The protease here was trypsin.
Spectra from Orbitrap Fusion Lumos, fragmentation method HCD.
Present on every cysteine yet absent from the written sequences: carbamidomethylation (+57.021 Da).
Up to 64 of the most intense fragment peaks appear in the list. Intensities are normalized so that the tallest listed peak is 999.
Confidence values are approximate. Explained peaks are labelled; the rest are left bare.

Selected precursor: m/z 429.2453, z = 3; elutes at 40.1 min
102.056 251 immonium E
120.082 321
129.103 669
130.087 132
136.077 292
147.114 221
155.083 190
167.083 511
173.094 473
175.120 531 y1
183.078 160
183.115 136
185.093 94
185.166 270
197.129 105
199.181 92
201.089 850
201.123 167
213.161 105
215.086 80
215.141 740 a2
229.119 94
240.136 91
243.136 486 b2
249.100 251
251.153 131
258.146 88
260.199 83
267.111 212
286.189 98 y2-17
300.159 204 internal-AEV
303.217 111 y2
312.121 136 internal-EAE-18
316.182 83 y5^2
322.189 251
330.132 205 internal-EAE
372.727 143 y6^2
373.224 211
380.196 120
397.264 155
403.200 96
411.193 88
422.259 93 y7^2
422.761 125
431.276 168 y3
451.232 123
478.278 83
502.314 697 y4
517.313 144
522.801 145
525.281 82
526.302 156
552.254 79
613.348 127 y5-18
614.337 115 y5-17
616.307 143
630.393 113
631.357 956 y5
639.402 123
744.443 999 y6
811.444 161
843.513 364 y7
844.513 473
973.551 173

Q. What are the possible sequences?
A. LEAEVLEAQKR
ID confidence: 0.99

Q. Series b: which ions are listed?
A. b2.

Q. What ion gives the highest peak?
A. It is y6 at m/z 744.443: the last 6 residues (LEAQKR), charge 1+.